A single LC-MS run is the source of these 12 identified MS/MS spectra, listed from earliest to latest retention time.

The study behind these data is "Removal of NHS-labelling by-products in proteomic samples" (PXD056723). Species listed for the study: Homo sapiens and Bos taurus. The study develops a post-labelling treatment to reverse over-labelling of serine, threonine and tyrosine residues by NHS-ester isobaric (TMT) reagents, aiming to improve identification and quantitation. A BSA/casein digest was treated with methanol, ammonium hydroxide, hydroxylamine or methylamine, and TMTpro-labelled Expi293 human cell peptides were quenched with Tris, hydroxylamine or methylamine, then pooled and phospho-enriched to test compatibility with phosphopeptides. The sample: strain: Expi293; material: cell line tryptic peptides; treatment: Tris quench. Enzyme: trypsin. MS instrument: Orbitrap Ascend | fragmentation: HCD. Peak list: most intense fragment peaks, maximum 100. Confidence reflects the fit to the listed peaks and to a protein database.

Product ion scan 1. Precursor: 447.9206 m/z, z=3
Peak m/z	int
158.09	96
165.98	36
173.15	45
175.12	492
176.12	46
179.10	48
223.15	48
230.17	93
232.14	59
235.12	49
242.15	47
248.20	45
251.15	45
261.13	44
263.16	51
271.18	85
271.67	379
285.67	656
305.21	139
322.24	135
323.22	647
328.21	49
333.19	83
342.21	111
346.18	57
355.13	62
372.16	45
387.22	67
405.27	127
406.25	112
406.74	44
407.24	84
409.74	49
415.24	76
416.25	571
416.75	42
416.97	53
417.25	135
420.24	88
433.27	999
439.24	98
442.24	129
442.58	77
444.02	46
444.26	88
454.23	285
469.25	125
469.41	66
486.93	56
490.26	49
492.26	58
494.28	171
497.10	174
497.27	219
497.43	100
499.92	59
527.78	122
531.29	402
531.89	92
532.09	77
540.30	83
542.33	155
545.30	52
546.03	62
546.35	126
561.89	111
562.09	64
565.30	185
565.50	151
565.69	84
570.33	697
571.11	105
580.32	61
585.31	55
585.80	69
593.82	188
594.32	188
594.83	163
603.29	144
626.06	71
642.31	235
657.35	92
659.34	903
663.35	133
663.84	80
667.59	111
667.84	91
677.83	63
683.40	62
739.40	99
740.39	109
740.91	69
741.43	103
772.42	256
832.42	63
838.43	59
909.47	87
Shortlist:
#1 (+304.21)-QHIQDGALR (prob. 0.99)
Monoisotopic mass: 1340.7485 Da
Error: -6.4 ppm
Intensity explained: 47%
Residues the ladder does not order: none
Peaks accounted for:
175.12  y(1)
416.25  y(4)
531.29  y(5)
659.34  y(6)
772.42  y(7)
909.47  y(8)
433.27  b(1)
570.33  b(2)
285.67  b(2) 2+
683.40  b(3)
342.21  b(3) 2+
406.25  b(4) 2+
492.26  b(6) 2+
527.78  b(7) 2+
158.09  y(1)-NH3
271.18  y(2)-NH3
642.31  y(6)-NH3
405.27  a(1)
542.33  a(2)
442.24  precursor-NH3 3+
242.15  int. IQ
305.21  cleaved tag

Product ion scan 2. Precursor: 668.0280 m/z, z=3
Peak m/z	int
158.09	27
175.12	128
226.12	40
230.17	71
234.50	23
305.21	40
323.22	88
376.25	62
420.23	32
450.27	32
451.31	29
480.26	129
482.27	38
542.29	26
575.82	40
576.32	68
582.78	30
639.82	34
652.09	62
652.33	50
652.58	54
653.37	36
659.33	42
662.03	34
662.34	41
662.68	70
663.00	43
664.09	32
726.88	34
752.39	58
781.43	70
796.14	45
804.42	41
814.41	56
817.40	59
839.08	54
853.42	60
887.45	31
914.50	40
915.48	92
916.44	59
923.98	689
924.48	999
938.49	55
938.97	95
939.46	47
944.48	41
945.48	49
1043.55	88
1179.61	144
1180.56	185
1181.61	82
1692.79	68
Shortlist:
#1 (+304.21)-APSRQDVYGPQPQVR (prob. 0.90)
Monoisotopic mass: 2001.0717 Da
Error: -4.7 ppm
Intensity explained: 18%
Residues the ladder does not order: P2-D6, G9-Q11, P12-V14
Peaks accounted for:
175.12  y(1)
781.43  y(7)
944.48  y(8)
1043.55  y(9)
376.25  b(1)
480.26  b(6) 2+
752.39  b(11) 2+
914.50  b(14) 2+
158.09  y(1)-NH3
482.27  y(4)-NH3
662.03  precursor-H2O 3+
662.34  precursor-NH3 3+
305.21  cleaved tag
945.48  y(8) isotope

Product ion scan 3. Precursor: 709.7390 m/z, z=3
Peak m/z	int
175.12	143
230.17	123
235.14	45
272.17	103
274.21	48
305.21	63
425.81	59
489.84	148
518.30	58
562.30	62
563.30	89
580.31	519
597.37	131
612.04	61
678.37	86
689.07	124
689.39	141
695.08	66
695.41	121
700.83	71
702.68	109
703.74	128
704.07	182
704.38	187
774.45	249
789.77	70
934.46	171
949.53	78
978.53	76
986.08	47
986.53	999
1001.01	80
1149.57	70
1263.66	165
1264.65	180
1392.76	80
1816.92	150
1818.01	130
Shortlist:
#1 (+304.21)-K(+304.21)LQGGTPQEPPNPR (prob. 0.90)
Monoisotopic mass: 2126.2093 Da
Error: -6.7 ppm
Intensity explained: 38%
Species: Homo sapiens
Residues the ladder does not order: K1-L2, G4-T6, P7-E9, P10-N12
Peaks accounted for:
175.12  y(1)
272.17  y(2)
580.31  y(5)
934.46  y(8)
1149.57  y(11)
425.81  b(2) 2+
489.84  b(3) 2+
597.37  b(6) 2+
774.45  b(9) 2+
563.30  y(5)-NH3
703.74  precursor-H2O 3+
704.07  precursor-NH3 3+
305.21  cleaved tag

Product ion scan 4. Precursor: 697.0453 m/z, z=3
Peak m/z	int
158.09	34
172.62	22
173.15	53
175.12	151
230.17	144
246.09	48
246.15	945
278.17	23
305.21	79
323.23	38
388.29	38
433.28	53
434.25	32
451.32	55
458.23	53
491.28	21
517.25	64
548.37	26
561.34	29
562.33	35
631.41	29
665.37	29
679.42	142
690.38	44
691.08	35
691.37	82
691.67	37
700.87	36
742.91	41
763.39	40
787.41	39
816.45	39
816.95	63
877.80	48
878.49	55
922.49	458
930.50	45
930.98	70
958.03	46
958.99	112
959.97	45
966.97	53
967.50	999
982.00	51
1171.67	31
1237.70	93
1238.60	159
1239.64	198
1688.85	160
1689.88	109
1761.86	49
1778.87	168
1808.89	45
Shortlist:
#1 (+304.21)-QQEGFK(+304.21)GTFPDAR (prob. 0.99)
Monoisotopic mass: 2088.1249 Da
Error: -5.2 ppm
Intensity explained: 39%
Residues the ladder does not order: G4-K6, G7-T8, P10-D11
Peaks accounted for:
175.12  y(1)
246.15  y(2)
458.23  y(4)
763.39  y(7)
433.28  b(1)
561.34  b(2)
690.38  b(3)
742.91  b(8) 2+
816.45  b(9) 2+
922.49  b(11) 2+
958.03  b(12) 2+
158.09  y(1)-NH3
691.37  precursor-NH3 3+
305.21  cleaved tag
816.95  b(9) 2+ isotope

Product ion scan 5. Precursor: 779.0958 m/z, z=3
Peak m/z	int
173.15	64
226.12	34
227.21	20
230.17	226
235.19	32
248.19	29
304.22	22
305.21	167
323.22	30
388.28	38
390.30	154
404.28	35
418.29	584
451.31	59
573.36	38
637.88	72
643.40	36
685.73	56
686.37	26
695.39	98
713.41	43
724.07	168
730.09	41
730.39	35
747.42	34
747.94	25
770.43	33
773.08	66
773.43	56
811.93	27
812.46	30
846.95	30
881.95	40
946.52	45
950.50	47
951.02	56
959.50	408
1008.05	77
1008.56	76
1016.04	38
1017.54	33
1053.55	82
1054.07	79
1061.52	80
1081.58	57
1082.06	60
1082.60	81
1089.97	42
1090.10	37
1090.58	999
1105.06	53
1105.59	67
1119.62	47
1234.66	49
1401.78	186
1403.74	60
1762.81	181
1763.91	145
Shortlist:
#1 (+304.21)-LPQTSDDEK(+304.21)K(+304.21)DF (prob. 0.99)
Monoisotopic mass: 2334.2889 Da
Error: -10.0 ppm
Intensity explained: 35%
Species: Homo sapiens
Residues the ladder does not order: P2-Q3, T4-D6, K10-F12
Peaks accounted for:
713.41  y(3)
573.36  y(4) 2+
637.88  y(5) 2+
695.39  y(6) 2+
846.95  y(9) 2+
959.50  y(11) 2+
418.29  b(1)
643.40  b(3)
946.52  b(6)
1061.52  b(7)
811.93  b(9) 2+
686.37  y(6)-H2O 2+
950.50  y(11)-H2O 2+
390.30  a(1)
773.43  precursor-NH3 3+
305.21  cleaved tag

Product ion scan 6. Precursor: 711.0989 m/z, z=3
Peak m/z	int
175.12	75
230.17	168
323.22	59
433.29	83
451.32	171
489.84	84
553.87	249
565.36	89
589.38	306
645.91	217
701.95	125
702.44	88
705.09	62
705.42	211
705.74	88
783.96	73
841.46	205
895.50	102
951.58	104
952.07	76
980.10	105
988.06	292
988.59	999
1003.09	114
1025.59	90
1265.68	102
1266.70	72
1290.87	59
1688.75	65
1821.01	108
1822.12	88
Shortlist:
#1 (+304.21)-K(+304.21)QLQAIEFNK(+304.21) (prob. 0.99)
Monoisotopic mass: 2130.2983 Da
Error: -11.0 ppm
Intensity explained: 40%
Residues the ladder does not order: K1-Q2, E7-F8
Peaks accounted for:
451.32  y(1)
565.36  y(2)
841.46  y(4)
1025.59  y(6)
1266.70  y(8)
433.29  b(2) 2+
489.84  b(3) 2+
553.87  b(4) 2+
589.38  b(5) 2+
645.91  b(6) 2+
783.96  b(8) 2+
705.09  precursor-H2O 3+
705.42  precursor-NH3 3+

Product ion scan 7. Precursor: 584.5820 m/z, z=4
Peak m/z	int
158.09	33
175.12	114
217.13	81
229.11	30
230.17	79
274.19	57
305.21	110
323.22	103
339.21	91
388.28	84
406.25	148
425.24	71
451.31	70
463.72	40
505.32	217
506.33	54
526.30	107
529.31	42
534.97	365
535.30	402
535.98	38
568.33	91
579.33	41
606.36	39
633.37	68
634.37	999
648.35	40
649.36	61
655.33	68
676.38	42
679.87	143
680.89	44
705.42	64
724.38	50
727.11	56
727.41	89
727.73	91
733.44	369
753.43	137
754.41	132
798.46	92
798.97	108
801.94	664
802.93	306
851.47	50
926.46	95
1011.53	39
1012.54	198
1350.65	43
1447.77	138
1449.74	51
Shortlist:
#1 (+304.21)-TVEVPFK(+304.21)GDVEHTIR (prob. 0.99)
Monoisotopic mass: 2334.3193 Da
Error: -8.7 ppm
Intensity explained: 56%
Residues the ladder does not order: G8-D9, V10-E11, H12-I14
Peaks accounted for:
175.12  y(1)
526.30  y(4)
754.41  y(6)
926.46  y(8)
679.87  y(9) 2+
753.43  y(10) 2+
801.94  y(11) 2+
534.97  y(11) 3+
851.47  y(12) 2+
406.25  b(1)
505.32  b(2)
634.37  b(3)
733.44  b(4)
705.42  b(7) 2+
158.09  y(1)-NH3
229.11  int. VE
305.21  cleaved tag

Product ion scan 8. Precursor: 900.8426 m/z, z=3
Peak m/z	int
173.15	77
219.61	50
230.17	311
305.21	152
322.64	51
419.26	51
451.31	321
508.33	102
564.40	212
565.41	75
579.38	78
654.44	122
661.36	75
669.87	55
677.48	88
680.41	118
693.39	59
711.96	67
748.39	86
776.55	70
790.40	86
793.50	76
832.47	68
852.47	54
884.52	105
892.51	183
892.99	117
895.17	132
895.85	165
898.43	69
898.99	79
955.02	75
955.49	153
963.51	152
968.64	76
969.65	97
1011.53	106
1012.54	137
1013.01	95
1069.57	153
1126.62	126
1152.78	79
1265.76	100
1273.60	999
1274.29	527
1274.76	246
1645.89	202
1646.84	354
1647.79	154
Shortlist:
#1 (+304.21)-NQNSWGTGEDVK(+304.21)VILK(+304.21) (prob. 0.90)
Monoisotopic mass: 2699.5428 Da
Error: -13.6 ppm
Intensity explained: 19%
Residues the ladder does not order: Q2-N3, W5-E9, D10-K12
Peaks accounted for:
451.31  y(1)
564.40  y(2)
677.48  y(3)
776.55  y(4)
711.96  y(7) 2+
419.26  b(1)
661.36  b(3)
748.39  b(4)
1012.54  b(13) 2+
895.17  precursor-NH3 3+
305.21  cleaved tag

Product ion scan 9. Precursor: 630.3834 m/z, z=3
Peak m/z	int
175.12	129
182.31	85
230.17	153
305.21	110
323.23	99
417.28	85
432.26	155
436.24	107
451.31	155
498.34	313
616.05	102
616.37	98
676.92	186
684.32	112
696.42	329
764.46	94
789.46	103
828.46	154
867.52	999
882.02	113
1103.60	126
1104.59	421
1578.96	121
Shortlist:
#1 (+304.21)-MTPPIK(+304.21)DLLPR (prob. 0.90)
Monoisotopic mass: 1888.1465 Da
Error: -9.6 ppm
Intensity explained: 22%
Residues the ladder does not order: M1-T2, P3-D7, L8-P10
Peaks accounted for:
175.12  y(1)
498.34  y(4)
676.92  y(9) 2+
696.42  b(7) 2+

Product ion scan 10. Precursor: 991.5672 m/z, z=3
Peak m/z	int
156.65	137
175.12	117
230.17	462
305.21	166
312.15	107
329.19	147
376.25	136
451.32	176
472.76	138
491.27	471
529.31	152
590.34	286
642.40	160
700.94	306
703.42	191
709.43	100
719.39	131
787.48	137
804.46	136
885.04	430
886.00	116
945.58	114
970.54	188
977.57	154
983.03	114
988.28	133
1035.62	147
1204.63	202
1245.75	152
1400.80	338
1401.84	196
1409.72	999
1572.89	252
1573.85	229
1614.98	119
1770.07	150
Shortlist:
#1 (+304.21)-ADVLTTGAGNPVGDK(+304.21)LNVITVGPR (prob. 0.90)
Monoisotopic mass: 2971.6952 Da
Error: -5.2 ppm
Intensity explained: 40%
Species: Homo sapiens
Residues the ladder does not order: T6-A8, G9-N10, P11-D14, K15-V18, T20-V21, G22-P23
Peaks accounted for:
175.12  y(1)
329.19  y(3)
529.31  y(5)
642.40  y(6)
700.94  y(10) 2+
885.04  y(14) 2+
970.54  y(16) 2+
376.25  b(1)
491.27  b(2)
590.34  b(3)
703.42  b(4)
804.46  b(5)
1204.63  b(10)
305.21  cleaved tag

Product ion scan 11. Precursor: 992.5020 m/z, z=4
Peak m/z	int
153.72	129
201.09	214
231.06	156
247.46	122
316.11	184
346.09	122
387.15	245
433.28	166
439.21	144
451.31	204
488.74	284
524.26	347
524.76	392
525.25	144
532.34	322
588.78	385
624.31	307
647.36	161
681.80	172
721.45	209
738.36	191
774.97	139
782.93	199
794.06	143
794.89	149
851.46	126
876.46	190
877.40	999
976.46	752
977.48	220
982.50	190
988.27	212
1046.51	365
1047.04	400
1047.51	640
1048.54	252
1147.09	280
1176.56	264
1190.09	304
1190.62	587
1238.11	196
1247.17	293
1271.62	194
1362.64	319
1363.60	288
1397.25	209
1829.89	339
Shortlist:
#1 (+304.21)-GAVDDDVAEADIISTVEFNHSGELLATGDK(+304.21)GGR (prob. 0.90)
Monoisotopic mass: 3966.0104 Da
Error: -7.9 ppm
Intensity explained: 25%
Residues the ladder does not order: G1-A2, D5-A8, A10-D11, I12-N19, S21-D29, K30-R33
Peaks accounted for:
721.45  y(4)
782.93  y(13) 2+
851.46  y(14) 2+
433.28  b(2)
532.34  b(3)
647.36  b(4)
1047.51  b(8)
1176.56  b(9)
1362.64  b(11)
988.27  precursor-NH3 4+
316.11  int. EAD
346.09  int. DDD
387.15  int. AEAD

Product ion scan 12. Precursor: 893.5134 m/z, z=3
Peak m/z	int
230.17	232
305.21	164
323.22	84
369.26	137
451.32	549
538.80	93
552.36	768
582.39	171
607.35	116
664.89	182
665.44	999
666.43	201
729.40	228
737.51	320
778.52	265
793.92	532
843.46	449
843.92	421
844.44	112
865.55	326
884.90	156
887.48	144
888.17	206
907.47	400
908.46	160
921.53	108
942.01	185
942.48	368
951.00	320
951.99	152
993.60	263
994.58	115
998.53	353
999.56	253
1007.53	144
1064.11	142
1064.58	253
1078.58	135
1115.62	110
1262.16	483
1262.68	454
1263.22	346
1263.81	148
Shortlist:
#1 (+304.21)-K(+304.21)PTFMDEEVQSILTK(+304.21) (prob. 0.90)
Monoisotopic mass: 2677.5182 Da
Error: +0.1 ppm
Intensity explained: 60%
Species: Homo sapiens
Residues the ladder does not order: P2-M5
Peaks accounted for:
451.32  y(1)
552.36  y(2)
665.44  y(3)
778.52  y(4)
865.55  y(5)
993.60  y(6)
737.51  b(1)
369.26  b(1) 2+
607.35  b(5) 2+
664.89  b(6) 2+
729.40  b(7) 2+
793.92  b(8) 2+
843.46  b(9) 2+
907.47  b(10) 2+
951.00  b(11) 2+
1007.53  b(12) 2+
942.01  b(11)-H2O 2+
942.48  b(11)-NH3 2+
998.53  b(12)-H2O 2+
305.21  cleaved tag